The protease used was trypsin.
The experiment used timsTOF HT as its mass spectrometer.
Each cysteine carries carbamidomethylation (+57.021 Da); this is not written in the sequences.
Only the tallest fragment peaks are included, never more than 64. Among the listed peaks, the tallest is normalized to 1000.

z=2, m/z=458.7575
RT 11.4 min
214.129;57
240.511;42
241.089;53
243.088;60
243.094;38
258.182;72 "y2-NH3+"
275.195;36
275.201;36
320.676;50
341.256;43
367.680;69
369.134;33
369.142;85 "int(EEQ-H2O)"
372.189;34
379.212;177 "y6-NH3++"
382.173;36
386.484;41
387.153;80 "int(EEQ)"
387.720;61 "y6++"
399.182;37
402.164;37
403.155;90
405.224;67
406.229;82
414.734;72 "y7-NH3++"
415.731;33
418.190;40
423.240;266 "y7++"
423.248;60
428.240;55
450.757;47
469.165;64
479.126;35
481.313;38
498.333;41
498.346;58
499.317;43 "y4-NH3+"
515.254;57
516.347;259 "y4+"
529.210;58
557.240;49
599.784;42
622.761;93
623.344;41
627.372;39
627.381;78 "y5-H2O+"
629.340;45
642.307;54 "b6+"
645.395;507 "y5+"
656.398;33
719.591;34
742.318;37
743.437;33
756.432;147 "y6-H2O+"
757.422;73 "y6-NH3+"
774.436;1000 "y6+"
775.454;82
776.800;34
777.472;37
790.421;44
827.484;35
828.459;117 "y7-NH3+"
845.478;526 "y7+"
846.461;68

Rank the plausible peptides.
AAEEQLKK
Confidence: secure

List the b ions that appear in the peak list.
b6.

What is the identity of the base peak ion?
The ion at m/z 774.436 is y6+, corresponding to the last 6 residues (EEQLKK), charge 1+.

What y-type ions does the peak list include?
y4, y5, y6 and y7.